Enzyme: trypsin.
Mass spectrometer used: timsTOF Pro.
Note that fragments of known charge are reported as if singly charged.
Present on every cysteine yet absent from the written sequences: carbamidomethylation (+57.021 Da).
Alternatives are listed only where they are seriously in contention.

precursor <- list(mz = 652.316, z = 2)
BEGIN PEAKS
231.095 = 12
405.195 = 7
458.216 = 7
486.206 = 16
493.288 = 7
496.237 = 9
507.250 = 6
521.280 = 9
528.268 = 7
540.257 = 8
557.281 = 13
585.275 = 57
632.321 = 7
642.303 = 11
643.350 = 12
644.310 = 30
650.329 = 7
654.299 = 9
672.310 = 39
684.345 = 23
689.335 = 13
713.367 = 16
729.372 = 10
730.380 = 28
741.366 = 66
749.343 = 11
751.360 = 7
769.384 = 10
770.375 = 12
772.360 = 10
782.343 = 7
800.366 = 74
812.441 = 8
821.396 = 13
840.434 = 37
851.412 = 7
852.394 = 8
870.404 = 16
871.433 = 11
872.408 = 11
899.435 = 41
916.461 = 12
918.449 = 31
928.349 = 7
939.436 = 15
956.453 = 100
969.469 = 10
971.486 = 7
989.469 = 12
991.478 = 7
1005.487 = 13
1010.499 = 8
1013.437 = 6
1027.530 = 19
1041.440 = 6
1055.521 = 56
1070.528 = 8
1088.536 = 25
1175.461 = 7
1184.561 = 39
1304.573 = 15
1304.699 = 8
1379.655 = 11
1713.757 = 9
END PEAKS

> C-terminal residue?
It is threonine (T).

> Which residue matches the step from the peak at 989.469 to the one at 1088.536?
The two peaks differ by 99.067; this matches valine (V), residue mass 99.068.

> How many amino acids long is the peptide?
Its length is 12 residues.

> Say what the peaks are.
y4 = 405.20, y6 +QV = 632.32, y7 +H = 769.38, y9 +GY = 989.47, y10 +V = 1088.54, b6 = 672.31, b7 +Q = 800.37, b8 +V = 899.44, b9 +G = 956.45, b10 +V = 1055.52, b10++ = 528.27, b11 +E = 1184.56, y2-H2O = 231.10, y7-H2O = 751.36, y8-NH3++ = 458.22, y10-H2O = 1070.53, b6-H2O = 654.30, b7-H2O = 782.34, b9-NH3 = 939.44, a6 = 644.31, a10 = 1027.53, int GYHQ = 486.21

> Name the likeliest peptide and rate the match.
SQVGYHQVGVET
ID confidence: 99%

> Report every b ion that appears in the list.
b6, b7, b8, b9, b10 and b11.

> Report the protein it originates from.
Aspartyl aminopeptidase (Dnpep, Q9Z2W0), residues 107 to 118 (not unique: other genes encoding it, 1).

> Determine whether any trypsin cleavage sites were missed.
No missed cleavages.

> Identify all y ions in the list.
y4, y6, y7, y9 and y10.